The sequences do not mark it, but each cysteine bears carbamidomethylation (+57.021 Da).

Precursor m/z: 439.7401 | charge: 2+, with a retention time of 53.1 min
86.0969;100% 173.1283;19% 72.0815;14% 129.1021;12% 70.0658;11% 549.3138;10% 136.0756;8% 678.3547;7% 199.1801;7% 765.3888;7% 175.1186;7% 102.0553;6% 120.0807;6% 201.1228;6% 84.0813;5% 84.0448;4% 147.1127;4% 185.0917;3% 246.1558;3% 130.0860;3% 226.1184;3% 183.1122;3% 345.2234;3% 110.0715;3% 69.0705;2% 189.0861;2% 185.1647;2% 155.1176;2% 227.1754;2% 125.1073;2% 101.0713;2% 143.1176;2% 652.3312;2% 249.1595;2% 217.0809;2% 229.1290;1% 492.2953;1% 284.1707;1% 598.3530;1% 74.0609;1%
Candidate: LSEGFVAR, low; or ISEGFVAR, low
I/L variants: identical fragment masses.
Observed mass: 877.466 Da
Annotation for the leading candidate:
ion	m/z
y1	175.1186
y2	246.1558
y3	345.2234
y4	492.2953
y5	549.3138
y6	678.3547
y7	765.3888
b2	201.1228
y2-17	229.1290
b2-18	183.1122
a2	173.1283
int. SE-28	189.0861
int. SE	217.0809
Imm-V	72.0815
Imm-E-18	84.0448
Imm-L/I	86.0969
Imm-E	102.0553
Imm-F	120.0807

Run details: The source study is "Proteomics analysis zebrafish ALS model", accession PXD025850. Taxon: Danio rerio. Proteomics of 6 day old zebrafish larvae comparing a stable C9orf72 knockdown line (C9-miR, synthetic miRNA) with wild-type siblings. The study asks how reduced C9orf72 function alters the larval proteome in an ALS/FTD model. The protease used was trypsin. Acquisition was done on Q Exactive.